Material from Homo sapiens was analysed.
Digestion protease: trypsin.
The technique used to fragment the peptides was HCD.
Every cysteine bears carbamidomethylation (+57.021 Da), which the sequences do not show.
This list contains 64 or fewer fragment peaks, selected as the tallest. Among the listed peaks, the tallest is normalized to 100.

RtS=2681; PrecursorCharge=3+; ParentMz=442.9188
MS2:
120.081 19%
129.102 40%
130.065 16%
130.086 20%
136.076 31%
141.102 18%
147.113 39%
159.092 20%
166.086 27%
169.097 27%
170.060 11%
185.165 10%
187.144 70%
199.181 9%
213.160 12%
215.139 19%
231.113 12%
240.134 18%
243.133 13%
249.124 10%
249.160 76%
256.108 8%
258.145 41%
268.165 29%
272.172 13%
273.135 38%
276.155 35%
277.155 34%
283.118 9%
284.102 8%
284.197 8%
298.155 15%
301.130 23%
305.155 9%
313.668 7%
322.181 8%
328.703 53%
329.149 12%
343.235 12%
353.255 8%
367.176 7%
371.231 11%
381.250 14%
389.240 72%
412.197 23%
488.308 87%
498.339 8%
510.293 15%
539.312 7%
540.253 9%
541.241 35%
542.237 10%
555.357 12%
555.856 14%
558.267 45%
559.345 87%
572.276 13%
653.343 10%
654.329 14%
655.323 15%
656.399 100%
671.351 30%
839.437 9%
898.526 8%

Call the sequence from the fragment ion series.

Neutral precursor mass: 1325.735 Da, from m/z 442.9188 at charge 3+.

y series, reading in from the C-terminus, initial value water plus a proton (19.018):
y1 147.113: +128.095 = K
y2 276.155: +129.042 = E
y3 389.240: +113.085 = L/I
y4 488.308: +99.068 = V
y5 559.345: +71.037 = A
y6 656.399: +97.054 = P
y8 898.526: +242.127 = a gap that fits E + L/I, or K + N (order open)
End of the y ladder to MH+: 428.22 = an unread stretch

The b series goes from the N-terminus, and its starting value is a proton (1.007):
b2 301.130: +300.123 = a gap that fits H + Y, or N + W (order open)
b4 558.267: +257.137 = a gap that fits E + K, or R + T (order open)
b5 671.351: +113.084 = L/I
b7 839.437: +168.086 = a gap that fits A + P (order open)

Given the precursor mass, the b ion at 301.130 and the y ion at 898.526 break bonds that are 128.09 apart: K
Given the precursor mass, the b ion at 558.267 and the y ion at 898.526 break bonds that are 129.04 apart: E

Putting the steps together: [gap 300.123]KELPAVLEK. This is not a full sequence. Mass does not tell L from I, so L stands for either.

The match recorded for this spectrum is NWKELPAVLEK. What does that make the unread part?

300.123: NW, 300.122 by calculation
The whole peptide comes to 1325.734 Da, against 1325.735 measured.

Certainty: high, 99%
Ion assignments:
mz,ion
147.113,y1
276.155,y2
389.240,y3
488.308,y4
559.345,y5
656.399,y6
328.703,y6++
898.526,y8
301.130,b2
558.267,b4
671.351,b5
839.437,b7
129.102,y1-H2O
130.086,y1-NH3
258.145,y2-H2O
371.231,y3-H2O
283.118,b2-H2O
284.102,b2-NH3
412.197,b3-NH3
540.253,b4-H2O
541.241,b4-NH3
653.343,b5-H2O
654.329,b5-NH3
273.135,a2
141.102,int PA-CO
169.097,int PA
185.165,int VL-CO
213.160,int VL
215.139,int EL-CO
243.133,int EL
268.165,int PAV
284.197,int AVL
381.250,int LPAV
510.293,int PAVLE
159.092,imm W